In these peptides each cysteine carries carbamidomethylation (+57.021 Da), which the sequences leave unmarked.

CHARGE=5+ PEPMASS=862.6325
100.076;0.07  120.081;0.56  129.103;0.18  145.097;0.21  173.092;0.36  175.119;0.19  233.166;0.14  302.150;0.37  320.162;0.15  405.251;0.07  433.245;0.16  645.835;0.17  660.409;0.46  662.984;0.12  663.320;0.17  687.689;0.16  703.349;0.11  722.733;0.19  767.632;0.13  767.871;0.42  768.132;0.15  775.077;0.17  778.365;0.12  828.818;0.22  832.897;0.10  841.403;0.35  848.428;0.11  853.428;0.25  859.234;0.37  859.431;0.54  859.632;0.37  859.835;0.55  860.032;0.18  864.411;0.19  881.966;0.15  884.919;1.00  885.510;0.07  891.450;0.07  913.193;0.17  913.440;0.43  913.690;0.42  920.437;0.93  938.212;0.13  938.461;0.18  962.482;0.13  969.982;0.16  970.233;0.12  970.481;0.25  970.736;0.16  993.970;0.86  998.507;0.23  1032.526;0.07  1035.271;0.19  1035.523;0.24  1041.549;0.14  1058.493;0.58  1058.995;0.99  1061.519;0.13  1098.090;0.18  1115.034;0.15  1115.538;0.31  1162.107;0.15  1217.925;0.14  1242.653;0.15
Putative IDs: {"ATFIKVPQNQN[Deamidated]GKSKGYAFIEFASFEDAKEALNSCNKR": "moderate, 75%", "ATFIKVPQNQ[Deamidated]NGKSKGYAFIEFASFEDAKEALNSCNKR": "very low, 10%", "ATFIKVPQN[Deamidated]QNGKSKGYAFIEFASFEDAKEALNSCNKR": "very low, 10%"}
Taxon: Homo sapiens
Observed mass: 4308.126 Da
Labelled peaks, taking the likeliest candidate:
m/z 120.081: imm(F)
m/z 145.097: a2
m/z 173.092: b2
m/z 175.119: y1
m/z 302.150: b3-H2O
m/z 320.162: b3
m/z 405.251: a4
m/z 433.245: b4
m/z 645.835: y11++
m/z 660.409: b6
m/z 662.984: y17+++
m/z 663.320: y17+++ isotope
m/z 703.349: y12++
m/z 767.871: y13++
m/z 775.077: b21+++
m/z 778.365: y6
m/z 832.897: y14-NH3++
m/z 841.403: y14++
m/z 848.428: y37^5
m/z 859.234: precursor-NH3^5
m/z 859.431: precursor-NH3^5 isotope
m/z 859.632: precursor-NH3^5 2nd isotope
m/z 859.835: precursor-NH3^5 3rd isotope
m/z 884.919: y15++
m/z 891.450: y7
m/z 920.437: y16++
m/z 962.482: y8
m/z 993.970: y17++
m/z 1032.526: b19-NH3++
m/z 1058.493: y18++
m/z 1058.995: y18++ isotope
m/z 1061.519: y28+++
m/z 1115.034: y19++
m/z 1115.538: y19++ isotope
m/z 1162.107: b21++
m/z 1242.653: b11

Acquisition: Sample source (organism): Homo sapiens. Sample details: strain: K562; material: cytoplasmic fraction; extract: total protein; method: nanoLC-MS/MS Q Exactive Plus, data-dependent; fraction: unfractionated. Protein digestion was performed with trypsin. The fragments were produced by HCD.